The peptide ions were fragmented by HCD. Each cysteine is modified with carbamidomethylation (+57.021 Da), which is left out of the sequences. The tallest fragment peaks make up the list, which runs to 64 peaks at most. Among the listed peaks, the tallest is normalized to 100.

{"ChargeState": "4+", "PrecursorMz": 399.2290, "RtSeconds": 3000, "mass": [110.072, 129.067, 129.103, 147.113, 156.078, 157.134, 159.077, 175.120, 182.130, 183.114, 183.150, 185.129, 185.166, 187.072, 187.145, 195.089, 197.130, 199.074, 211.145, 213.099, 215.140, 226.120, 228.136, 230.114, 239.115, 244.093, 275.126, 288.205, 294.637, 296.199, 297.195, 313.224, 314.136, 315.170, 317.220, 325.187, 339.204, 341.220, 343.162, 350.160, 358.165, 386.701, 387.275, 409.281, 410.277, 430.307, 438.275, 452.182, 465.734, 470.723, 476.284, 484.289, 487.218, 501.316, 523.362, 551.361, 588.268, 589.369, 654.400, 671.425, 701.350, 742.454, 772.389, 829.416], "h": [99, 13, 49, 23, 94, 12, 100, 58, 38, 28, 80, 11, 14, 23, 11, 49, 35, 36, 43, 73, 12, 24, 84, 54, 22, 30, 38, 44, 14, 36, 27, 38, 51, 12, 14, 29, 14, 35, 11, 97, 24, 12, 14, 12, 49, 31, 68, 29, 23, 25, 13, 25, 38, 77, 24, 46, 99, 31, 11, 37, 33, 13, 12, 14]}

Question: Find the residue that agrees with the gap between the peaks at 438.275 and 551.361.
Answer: Gap of 113.086 observed, consistent with residue mass 113.084 for leucine or isoleucine (L/I).

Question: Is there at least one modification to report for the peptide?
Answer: The answer is no.

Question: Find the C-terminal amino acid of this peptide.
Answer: H (histidine).

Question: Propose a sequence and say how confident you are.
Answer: AGVLPLLTGAITHHGH 99%

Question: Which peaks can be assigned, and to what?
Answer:
imm. H: 110.072
y5: 588.268
y3: 350.160
y1: 156.078
b3: 228.136
y2: 213.099
b5: 438.275
int. TGA: 230.114
a5: 410.277
y2-H2O: 195.089
b6: 551.361
a4: 313.224
y4: 487.218
b4: 341.220
y6: 701.350
a6: 523.362
y9^2+: 465.734
y5^2+: 294.637
y8: 829.416
b2: 129.067
y7^2+: 386.701
y7: 772.389

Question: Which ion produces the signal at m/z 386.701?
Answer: m/z 386.701 is labelled y7^2+, which refers to the last 7 residues (AITHHGH), charge 2+.

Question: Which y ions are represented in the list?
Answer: y1, y2, y3, y4, y5, y6, y7, y8 and y9.

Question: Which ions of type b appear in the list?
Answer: b2, b3, b4, b5 and b6.

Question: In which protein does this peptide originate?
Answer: Armadillo repeat-containing protein 6 (ARMC6, Q6NXE6), residues 219 to 234.